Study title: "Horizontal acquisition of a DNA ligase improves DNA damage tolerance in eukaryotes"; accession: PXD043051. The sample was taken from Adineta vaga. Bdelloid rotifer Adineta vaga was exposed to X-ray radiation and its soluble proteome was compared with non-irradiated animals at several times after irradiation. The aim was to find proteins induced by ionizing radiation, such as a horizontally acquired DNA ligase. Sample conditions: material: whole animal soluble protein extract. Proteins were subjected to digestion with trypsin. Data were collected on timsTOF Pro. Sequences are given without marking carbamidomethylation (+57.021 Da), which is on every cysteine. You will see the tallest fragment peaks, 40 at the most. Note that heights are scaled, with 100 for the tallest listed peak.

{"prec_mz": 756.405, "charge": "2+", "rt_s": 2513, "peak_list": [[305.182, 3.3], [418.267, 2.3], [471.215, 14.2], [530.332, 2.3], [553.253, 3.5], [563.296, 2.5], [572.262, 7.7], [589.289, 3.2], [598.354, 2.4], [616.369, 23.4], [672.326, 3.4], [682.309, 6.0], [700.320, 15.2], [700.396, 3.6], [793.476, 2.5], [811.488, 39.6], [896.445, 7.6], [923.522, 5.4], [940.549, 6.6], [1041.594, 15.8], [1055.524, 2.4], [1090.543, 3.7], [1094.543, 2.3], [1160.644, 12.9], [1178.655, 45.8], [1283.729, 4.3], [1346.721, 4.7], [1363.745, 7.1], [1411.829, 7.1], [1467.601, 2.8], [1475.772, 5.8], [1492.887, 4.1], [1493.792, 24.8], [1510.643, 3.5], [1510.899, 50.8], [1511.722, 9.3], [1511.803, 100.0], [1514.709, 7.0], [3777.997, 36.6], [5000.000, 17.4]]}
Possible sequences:
- FWHTQPVPTIGTK (confidence 99%)
PTMs: none
Calculated monoisotopic mass: 1510.7932 Da
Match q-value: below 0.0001
Measured neutral mass: 1510.795 Da
Order taken from the database: F1-W2, P6-V7, P8-T9, G11-K13
Annotated peaks: 1511.803 (precursor), 1178.655 (y11), 616.369 (y6), 1041.594 (y10), 700.320 (b5), 471.215 (b3), 1160.644 (y11-H2O), 572.262 (b4), 896.445 (b7), 940.549 (y9), 682.309 (b5-H2O), 923.522 (y9-NH3), 1346.721 (y12-H2O), 553.253 (internal WHTQ), 672.326 (a5), 305.182 (y3), 598.354 (y6-H2O), 1094.543 (b9), 418.267 (y4)